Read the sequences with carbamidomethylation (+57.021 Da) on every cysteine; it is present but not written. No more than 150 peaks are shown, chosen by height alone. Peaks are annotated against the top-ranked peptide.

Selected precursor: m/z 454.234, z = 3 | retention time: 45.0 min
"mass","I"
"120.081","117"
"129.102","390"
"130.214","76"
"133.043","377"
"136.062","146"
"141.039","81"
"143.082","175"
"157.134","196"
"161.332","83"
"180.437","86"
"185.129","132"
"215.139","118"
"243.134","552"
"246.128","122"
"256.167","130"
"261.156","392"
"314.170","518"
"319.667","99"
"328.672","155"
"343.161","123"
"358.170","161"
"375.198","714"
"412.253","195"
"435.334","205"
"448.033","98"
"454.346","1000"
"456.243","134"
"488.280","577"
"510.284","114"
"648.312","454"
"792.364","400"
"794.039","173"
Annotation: y1-18 (129.102) | immonium C(cam) (133.043) | b2 (143.082) | int(AL-28) (157.134) | int(AL) (185.129) | int(LE-28) (215.139) | int(LE) (243.134) | b3 (256.167) | y2 (261.156) | int(ALE) (314.170) | y3-17 (358.170) | y3 (375.198) | b5 (456.243) | y4 (488.280) | y5 (648.312) | y7 (792.364)
Best hit: AALEALGSCLNNK - high, 99%
Elemental formula: C56H97N17O20S; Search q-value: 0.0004; Neutral mass: 1359.680 Da

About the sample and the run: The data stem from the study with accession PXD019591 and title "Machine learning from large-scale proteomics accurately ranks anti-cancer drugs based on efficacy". Sample species: Homo sapiens. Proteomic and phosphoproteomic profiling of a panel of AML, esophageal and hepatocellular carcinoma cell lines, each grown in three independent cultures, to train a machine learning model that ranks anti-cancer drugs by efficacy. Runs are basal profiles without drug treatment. Sample conditions: material: cancer cell line. Protein digestion was performed with trypsin. The measurements were made on Q Exactive Plus.